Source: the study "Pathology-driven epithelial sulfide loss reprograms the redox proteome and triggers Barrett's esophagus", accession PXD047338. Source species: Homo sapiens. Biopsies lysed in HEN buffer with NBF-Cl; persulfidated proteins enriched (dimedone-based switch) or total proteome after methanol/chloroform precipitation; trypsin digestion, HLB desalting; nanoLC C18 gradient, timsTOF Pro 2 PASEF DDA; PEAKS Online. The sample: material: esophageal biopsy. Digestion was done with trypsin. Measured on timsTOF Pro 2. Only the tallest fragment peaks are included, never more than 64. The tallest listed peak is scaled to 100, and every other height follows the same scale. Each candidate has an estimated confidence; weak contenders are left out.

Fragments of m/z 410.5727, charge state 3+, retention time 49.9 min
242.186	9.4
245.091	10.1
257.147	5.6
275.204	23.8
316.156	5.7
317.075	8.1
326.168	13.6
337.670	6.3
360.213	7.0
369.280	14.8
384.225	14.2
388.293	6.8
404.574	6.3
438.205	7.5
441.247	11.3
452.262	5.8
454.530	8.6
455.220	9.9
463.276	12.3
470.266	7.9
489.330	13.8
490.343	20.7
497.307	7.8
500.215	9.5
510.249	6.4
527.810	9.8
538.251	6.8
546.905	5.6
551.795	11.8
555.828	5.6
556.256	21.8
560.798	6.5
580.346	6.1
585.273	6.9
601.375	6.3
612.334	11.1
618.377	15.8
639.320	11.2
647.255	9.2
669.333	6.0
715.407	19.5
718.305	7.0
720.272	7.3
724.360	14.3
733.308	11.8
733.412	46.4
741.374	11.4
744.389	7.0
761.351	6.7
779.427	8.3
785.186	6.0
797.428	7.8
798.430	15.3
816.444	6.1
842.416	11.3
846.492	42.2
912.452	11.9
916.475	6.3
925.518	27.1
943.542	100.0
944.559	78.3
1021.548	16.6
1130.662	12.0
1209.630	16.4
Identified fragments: 275.20 [y2], 388.29 [y3], 489.33 [y4], 618.38 [y5], 733.41 [y6], 846.49 [y7], 943.54 [y8], 384.23 [b4], 497.31 [b5], 612.33 [b6], 741.37 [b7], 842.42 [b8], 715.41 [y6-H2O], 925.52 [y8-H2O], 463.28 [y8-H2O(2+)], 527.81 [y9-NH3(2+)], 555.83 [y10-H2O(2+)], 724.36 [b7-NH3], 404.57 [p-H2O(3+)], 242.19 [int LK], 326.17 [int PLD], 556.26 [int PLDET]
Best candidate: TGKPLDETLKK
Estimated probability: 99%
Intensity explained: 50%
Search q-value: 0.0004
Measured neutral mass: 1228.696 Da
Cleavage: one end was not made by the enzyme